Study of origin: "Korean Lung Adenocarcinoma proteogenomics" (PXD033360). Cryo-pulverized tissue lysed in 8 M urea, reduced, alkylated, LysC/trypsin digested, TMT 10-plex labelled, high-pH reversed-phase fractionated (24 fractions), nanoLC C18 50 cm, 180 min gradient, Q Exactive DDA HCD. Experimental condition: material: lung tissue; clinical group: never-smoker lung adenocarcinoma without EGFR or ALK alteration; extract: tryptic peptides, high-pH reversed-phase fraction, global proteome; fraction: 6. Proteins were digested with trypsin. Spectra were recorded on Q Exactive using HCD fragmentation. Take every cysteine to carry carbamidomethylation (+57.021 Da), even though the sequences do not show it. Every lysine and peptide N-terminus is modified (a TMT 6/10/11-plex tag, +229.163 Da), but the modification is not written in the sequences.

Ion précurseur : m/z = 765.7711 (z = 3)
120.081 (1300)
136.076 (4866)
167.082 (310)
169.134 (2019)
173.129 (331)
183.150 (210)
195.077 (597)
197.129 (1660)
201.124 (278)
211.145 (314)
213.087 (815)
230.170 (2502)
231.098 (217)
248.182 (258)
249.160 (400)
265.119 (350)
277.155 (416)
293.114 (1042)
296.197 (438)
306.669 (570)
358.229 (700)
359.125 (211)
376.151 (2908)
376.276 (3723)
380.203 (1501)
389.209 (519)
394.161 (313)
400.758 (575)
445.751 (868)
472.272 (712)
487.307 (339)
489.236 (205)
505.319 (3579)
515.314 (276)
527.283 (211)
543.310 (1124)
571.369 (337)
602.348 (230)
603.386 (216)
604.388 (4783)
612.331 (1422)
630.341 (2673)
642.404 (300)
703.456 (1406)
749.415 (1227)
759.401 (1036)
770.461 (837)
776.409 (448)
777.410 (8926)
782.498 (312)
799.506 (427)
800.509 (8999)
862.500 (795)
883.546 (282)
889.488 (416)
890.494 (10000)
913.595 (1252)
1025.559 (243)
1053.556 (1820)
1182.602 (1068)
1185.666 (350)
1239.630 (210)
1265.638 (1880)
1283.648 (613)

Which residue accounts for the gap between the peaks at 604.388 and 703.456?
The residue matching the gap of 99.068 is valine (V), residue mass 99.068.

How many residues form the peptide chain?
Number of residues: 16.

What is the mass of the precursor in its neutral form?
Result 2294.291 Da; calc: (m/z − 1.00728) × 3.

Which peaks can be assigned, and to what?
m/z 376.28: y1 +K
m/z 505.32: y2 +E
m/z 604.39: y3 +V
m/z 703.46: y4 +V
m/z 800.51: y5 +P
m/z 400.76: y5++
m/z 913.60: y6 +L
m/z 358.23: b1 +Q
m/z 472.27: b2 +N
m/z 543.31: b3 +A
m/z 630.34: b4 +S
m/z 777.41: b5 +F
m/z 890.49: b6 +L
m/z 1053.56: b7 +Y
m/z 1182.60: b8 +E
m/z 1283.65: b9 +T
m/z 487.31: y2-H2O
m/z 782.50: y5-H2O
m/z 612.33: b4-H2O
m/z 759.40: b5-H2O
m/z 1265.64: b9-H2O
m/z 515.31: a3
m/z 602.35: a4
m/z 749.42: a5
m/z 862.50: a6
m/z 1025.56: a7
m/z 169.13: internal PV-CO
m/z 173.13: internal TV-CO
m/z 183.15: internal LP-CO
m/z 197.13: internal PV
m/z 201.12: internal TV
m/z 211.15: internal LP
m/z 213.09: internal ET-H2O
m/z 231.10: internal ET
m/z 249.16: internal LY-CO
m/z 265.12: internal YE-CO
m/z 277.16: internal LY
m/z 293.11: internal YE
m/z 296.20: internal PVV
m/z 376.15: internal YET-H2O
m/z 394.16: internal YET
m/z 120.08: imm F
m/z 136.08: imm Y
m/z 230.17: whole tag

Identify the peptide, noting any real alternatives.
QNASFLYETVLPVVEK - very high